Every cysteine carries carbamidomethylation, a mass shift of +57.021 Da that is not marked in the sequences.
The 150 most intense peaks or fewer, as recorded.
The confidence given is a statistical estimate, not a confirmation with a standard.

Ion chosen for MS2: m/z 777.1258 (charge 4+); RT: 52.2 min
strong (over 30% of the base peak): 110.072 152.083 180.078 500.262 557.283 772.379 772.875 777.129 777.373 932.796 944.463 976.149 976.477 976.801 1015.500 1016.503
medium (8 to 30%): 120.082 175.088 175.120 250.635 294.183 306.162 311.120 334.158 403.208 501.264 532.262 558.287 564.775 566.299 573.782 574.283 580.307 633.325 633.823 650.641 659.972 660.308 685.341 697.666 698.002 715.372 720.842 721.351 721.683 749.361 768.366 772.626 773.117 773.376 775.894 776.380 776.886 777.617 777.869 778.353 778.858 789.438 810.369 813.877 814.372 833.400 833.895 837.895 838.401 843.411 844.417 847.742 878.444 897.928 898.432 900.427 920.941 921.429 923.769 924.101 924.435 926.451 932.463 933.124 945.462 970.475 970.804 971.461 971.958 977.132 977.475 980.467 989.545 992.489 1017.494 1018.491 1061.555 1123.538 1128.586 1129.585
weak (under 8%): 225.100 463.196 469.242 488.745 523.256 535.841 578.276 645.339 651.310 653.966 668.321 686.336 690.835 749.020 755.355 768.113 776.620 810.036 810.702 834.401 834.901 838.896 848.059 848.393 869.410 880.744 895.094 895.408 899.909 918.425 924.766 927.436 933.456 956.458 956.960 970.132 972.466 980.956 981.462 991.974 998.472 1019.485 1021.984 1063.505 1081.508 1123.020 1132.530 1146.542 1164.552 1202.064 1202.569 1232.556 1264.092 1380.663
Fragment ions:
976.477	b10
180.078	b1
1015.500	y12
777.373	prec^4+ M+1
557.283	y7
976.149	y31^3+
110.072	immonium H
777.129	prec^4+
152.083	a1
944.463	y11
932.796	y30^3+ M+1
772.875	prec-NH3^4+
500.262	y6
1016.503	y12 M+1
772.379	y9
1128.586	y13
843.411	y10
932.463	y30^3+
573.782	b12-H2O^2+
120.082	immonium F
659.972	b19^3+
933.124	y30^3+ M+2
971.461	y20^2+
945.462	y11 M+1
311.120	b2
772.626	prec-H2O^4+
685.341	y8
660.308	b19^3+ M+1
574.283	b12-H2O^2+ M+1
558.287	y7 M+1
250.635	y6^2+
897.928	y19^2+
532.262	b11^2+
403.208	y5
721.351	b21^3+
580.307	b4
698.002	b20^3+ M+1
971.958	y20^2+ M+1
1129.585	y13 M+1
977.475	b10 M+1
898.432	y19^2+ M+1
721.683	b21^3+ M+1
813.877	b16^2+
1123.538	b22-NH3^2+
720.842	b14^2+
633.325	y14^2+
697.666	b20^3+
833.400	y18^2+
833.895	y18^2+ M+1
175.120	y1
501.264	y6 M+1
844.417	y10 M+1
926.451	y11-H2O
814.372	b16^2+ M+1
633.823	y14^2+ M+1
1202.569	b24-H2O^2+ M+1
933.456	y30^3+ M+3
1081.508	b21^2+
488.745	b10^2+
668.321	y8-NH3
1123.020	b22-H2O^2+
755.355	y9-NH3
690.835	y15^2+
972.466	y20^2+ M+2
523.256	b11-H2O^2+
927.436	y11-NH3
998.472	y12-NH3
869.410	b26^3+
1202.064	b24-H2O^2+
1164.552	b12
834.401	y18^2+ M+2
1021.984	y21^2+
1063.505	b11
1146.542	b12-H2O
1380.663	y15
834.901	y18^2+ M+3
Matches:
- (ac)-HMLRPAGGGGSTFEDAVDHLATASQGPGGGGR (0.99)
PTMs: acetylation on the N-terminus; Calculated mass: 3104.4482 Da; Mass error: +8.3 ppm; Share of listed intensity explained: 63%; Bond coverage: 21 of 31; Organism: Homo sapiens; Measured neutral mass: 3104.474 Da; Order not shown by the fragments: L3-R4, P5-G10, D15-A16

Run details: Source species: Homo sapiens. Cleaved with trypsin. How were the ions fragmented? By HCD.